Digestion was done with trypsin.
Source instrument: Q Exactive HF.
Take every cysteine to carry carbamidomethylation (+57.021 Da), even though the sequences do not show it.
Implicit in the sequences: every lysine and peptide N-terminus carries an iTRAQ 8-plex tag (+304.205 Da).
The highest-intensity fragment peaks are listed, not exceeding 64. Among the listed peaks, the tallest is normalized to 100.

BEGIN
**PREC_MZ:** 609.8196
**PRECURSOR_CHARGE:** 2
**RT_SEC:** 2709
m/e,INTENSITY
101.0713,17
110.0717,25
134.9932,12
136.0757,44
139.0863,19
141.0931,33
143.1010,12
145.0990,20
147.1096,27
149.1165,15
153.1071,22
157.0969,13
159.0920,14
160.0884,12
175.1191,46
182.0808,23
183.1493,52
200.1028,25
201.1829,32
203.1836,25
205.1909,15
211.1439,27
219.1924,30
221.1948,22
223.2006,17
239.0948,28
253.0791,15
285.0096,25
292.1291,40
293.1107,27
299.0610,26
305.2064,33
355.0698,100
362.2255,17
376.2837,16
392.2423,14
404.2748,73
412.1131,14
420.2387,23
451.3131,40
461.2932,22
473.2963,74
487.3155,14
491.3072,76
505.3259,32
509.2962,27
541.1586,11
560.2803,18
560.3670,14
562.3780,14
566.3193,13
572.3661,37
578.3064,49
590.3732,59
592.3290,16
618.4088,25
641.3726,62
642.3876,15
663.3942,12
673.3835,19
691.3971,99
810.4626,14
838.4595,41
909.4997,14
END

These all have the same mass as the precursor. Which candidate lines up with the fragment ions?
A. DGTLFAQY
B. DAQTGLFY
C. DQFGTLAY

(A)
Number of matched b and y ions: 6 for A, 2 for B and 2 for C.

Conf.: high
What each peak is: 101.07 (imm. Q), 136.08 (imm. Y), 182.08 (y1), 292.13 (y2-18), 293.11 (y2-17), 392.24 (a1), 420.24 (b1), 578.31 (b3), 663.39 (a4), 673.38 (b4-18), 691.40 (b4), 810.46 (a5), 838.46 (b5), 909.50 (b6)